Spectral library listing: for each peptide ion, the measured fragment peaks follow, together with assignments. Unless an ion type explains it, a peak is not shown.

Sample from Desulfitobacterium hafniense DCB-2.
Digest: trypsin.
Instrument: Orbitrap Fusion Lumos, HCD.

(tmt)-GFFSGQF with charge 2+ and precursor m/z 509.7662
m/z = 101.071; intensity = 12; ion = imm(Q)
m/z = 120.081; intensity = 100; ion = imm(F)
m/z = 166.087; intensity = 51; ion = y_1
m/z = 230.171; intensity = 29; ion = whole tag
m/z = 277.118; intensity = 23; ion = y_2-NH3
m/z = 287.193; intensity = 20; ion = b_1
m/z = 406.266; intensity = 19; ion = a_2
m/z = 434.262; intensity = 90; ion = b_2
m/z = 581.332; intensity = 41; ion = b_3
m/z = 640.370; intensity = 14; ion = a_4
m/z = 650.352; intensity = 18; ion = b_4-H2O
m/z = 668.364; intensity = 35; ion = b_4
m/z = 707.380; intensity = 12; ion = b_5-H2O
m/z = 725.386; intensity = 22; ion = b_5
Confidence: 0.99

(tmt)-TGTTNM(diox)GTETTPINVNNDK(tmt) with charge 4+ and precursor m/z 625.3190
m/z = 183.150; intensity = 49; ion = internal-PI-CO
m/z = 211.145; intensity = 22; ion = internal-PI
m/z = 230.171; intensity = 76; ion = whole tag
m/z = 325.189; intensity = 47; ion = internal-PIN
m/z = 331.220; intensity = 13; ion = b_1
m/z = 376.278; intensity = 100; ion = y_1
m/z = 388.241; intensity = 18; ion = b_2
m/z = 461.295; intensity = 11; ion = a_3
m/z = 489.289; intensity = 48; ion = b_3
m/z = 491.305; intensity = 42; ion = y_2
m/z = 562.343; intensity = 12; ion = a_4
m/z = 572.327; intensity = 22; ion = b_4-H2O
m/z = 590.338; intensity = 41; ion = b_4
m/z = 605.348; intensity = 53; ion = y_3
m/z = 676.386; intensity = 12; ion = a_5
m/z = 702.365; intensity = 29; ion = y_4-NH3
m/z = 704.381; intensity = 92; ion = b_5
m/z = 719.392; intensity = 72; ion = y_4
m/z = 818.461; intensity = 22; ion = y_5
m/z = 867.412; intensity = 34; ion = b_6
m/z = 915.479; intensity = 20; ion = y_6-NH3
m/z = 924.433; intensity = 29; ion = b_7
m/z = 932.502; intensity = 32; ion = y_6
m/z = 1007.471; intensity = 12; ion = b_8-H2O
m/z = 1025.481; intensity = 15; ion = b_8
m/z = 1142.641; intensity = 15; ion = y_8
m/z = 1154.524; intensity = 11; ion = b_9
m/z = 1338.607; intensity = 12; ion = b_11-H2O
Confidence: 0.90

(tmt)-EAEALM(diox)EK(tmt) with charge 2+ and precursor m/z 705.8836
m/z = 201.088; intensity = 4; ion = internal-AE
m/z = 230.171; intensity = 100; ion = whole tag
m/z = 272.125; intensity = 4; ion = internal-AEA
m/z = 331.219; intensity = 28; ion = a_1
m/z = 359.214; intensity = 50; ion = b_1
m/z = 376.277; intensity = 29; ion = y_1
m/z = 402.256; intensity = 11; ion = a_2
m/z = 430.252; intensity = 23; ion = b_2
m/z = 505.320; intensity = 13; ion = y_2
m/z = 531.300; intensity = 18; ion = a_3
m/z = 559.295; intensity = 57; ion = b_3
m/z = 602.337; intensity = 7; ion = a_4
m/z = 630.332; intensity = 42; ion = b_4
m/z = 668.352; intensity = 26; ion = y_3
m/z = 696.880; intensity = 8; ion = precursor-H2O(2+)
m/z = 715.422; intensity = 5; ion = a_5
m/z = 743.416; intensity = 27; ion = b_5
m/z = 781.435; intensity = 24; ion = y_4
m/z = 852.473; intensity = 24; ion = y_5
m/z = 906.447; intensity = 25; ion = b_6
m/z = 981.516; intensity = 16; ion = y_6
m/z = 1007.495; intensity = 9; ion = a_7
m/z = 1035.491; intensity = 18; ion = b_7
m/z = 1052.552; intensity = 35; ion = y_7
Confidence: 0.90

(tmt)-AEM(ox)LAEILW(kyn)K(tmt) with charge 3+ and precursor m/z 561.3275
m/z = 102.055; intensity = 5; ion = imm(E)
m/z = 201.088; intensity = 11; ion = internal-AE
m/z = 230.171; intensity = 34; ion = whole tag
m/z = 301.208; intensity = 8; ion = b_1
m/z = 376.277; intensity = 69; ion = y_1
m/z = 430.252; intensity = 29; ion = b_2
m/z = 513.289; intensity = 15; ion = b_3-CH4SO
m/z = 549.326; intensity = 19; ion = y_2-NH3
m/z = 566.352; intensity = 100; ion = y_2
m/z = 577.288; intensity = 79; ion = b_3
m/z = 626.374; intensity = 13; ion = b_4-CH4SO
m/z = 662.377; intensity = 11; ion = a_4
m/z = 679.437; intensity = 52; ion = y_3
m/z = 690.372; intensity = 53; ion = b_4
m/z = 697.411; intensity = 19; ion = b_5-CH4SO
m/z = 761.409; intensity = 30; ion = b_5
m/z = 792.521; intensity = 11; ion = y_4
m/z = 826.454; intensity = 40; ion = b_6-CH4SO
m/z = 862.457; intensity = 9; ion = a_6
m/z = 890.452; intensity = 82; ion = b_6
m/z = 921.564; intensity = 9; ion = y_5
m/z = 939.538; intensity = 6; ion = b_7-CH4SO
m/z = 1003.536; intensity = 12; ion = b_7
Confidence: 0.90

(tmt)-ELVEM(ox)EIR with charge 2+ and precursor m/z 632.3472
m/z = 102.055; intensity = 3; ion = imm(E)
m/z = 158.093; intensity = 7; ion = y_1-NH3
m/z = 175.120; intensity = 29; ion = y_1
m/z = 230.171; intensity = 25; ion = whole tag
m/z = 271.177; intensity = 7; ion = y_2-NH3
m/z = 288.204; intensity = 40; ion = y_2
m/z = 331.219; intensity = 8; ion = a_1
m/z = 359.214; intensity = 21; ion = b_1
m/z = 417.247; intensity = 4; ion = y_3
m/z = 444.305; intensity = 5; ion = a_2
m/z = 472.299; intensity = 21; ion = b_2
m/z = 500.285; intensity = 11; ion = y_4-CH4SO
m/z = 543.373; intensity = 8; ion = a_3
m/z = 571.368; intensity = 21; ion = b_3
m/z = 600.348; intensity = 100; ion = precursor-CH4SO(2+)
m/z = 629.328; intensity = 3; ion = y_5-CH4SO
m/z = 672.416; intensity = 8; ion = a_4
m/z = 700.411; intensity = 28; ion = b_4
m/z = 728.396; intensity = 5; ion = y_6-CH4SO
m/z = 783.448; intensity = 14; ion = b_5-CH4SO
m/z = 841.481; intensity = 12; ion = y_7-CH4SO
m/z = 912.491; intensity = 26; ion = b_6-CH4SO
m/z = 976.490; intensity = 3; ion = b_6
Confidence: 0.99

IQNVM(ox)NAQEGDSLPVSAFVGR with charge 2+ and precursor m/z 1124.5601
m/z = 175.120; intensity = 17; ion = y_1
m/z = 225.124; intensity = 18; ion = b_2-NH3
m/z = 232.141; intensity = 29; ion = y_2
m/z = 242.151; intensity = 43; ion = b_2
m/z = 243.110; intensity = 13; ion = internal-QN
m/z = 262.086; intensity = 14; ion = internal-M(ox)N
m/z = 284.161; intensity = 10; ion = internal-PVS
m/z = 306.146; intensity = 9; ion = internal-SAF
m/z = 314.184; intensity = 11; ion = y_3-NH3
m/z = 331.210; intensity = 11; ion = y_3
m/z = 333.124; intensity = 16; ion = internal-M(ox)NA
m/z = 342.179; intensity = 12; ion = internal-QNV
m/z = 356.194; intensity = 34; ion = b_3
m/z = 361.155; intensity = 11; ion = internal-NVM(ox)
m/z = 478.280; intensity = 18; ion = y_4
m/z = 502.268; intensity = 14; ion = internal-PVSAF
m/z = 549.317; intensity = 15; ion = y_5
m/z = 636.349; intensity = 30; ion = y_6
m/z = 699.317; intensity = 10; ion = b_6-NH3
m/z = 814.463; intensity = 10; ion = y_8-H2O
m/z = 815.443; intensity = 10; ion = y_8-NH3
m/z = 832.471; intensity = 100; ion = y_8
m/z = 945.559; intensity = 9; ion = y_9
m/z = 1032.587; intensity = 86; ion = y_10
m/z = 1147.616; intensity = 16; ion = y_11
m/z = 1204.635; intensity = 46; ion = y_12
m/z = 1315.668; intensity = 14; ion = y_13-H2O
m/z = 1333.679; intensity = 31; ion = y_13
m/z = 1444.715; intensity = 18; ion = y_14-NH3
m/z = 1461.737; intensity = 23; ion = y_14
m/z = 1532.773; intensity = 19; ion = y_15
m/z = 1646.813; intensity = 17; ion = y_16
Confidence: 0.99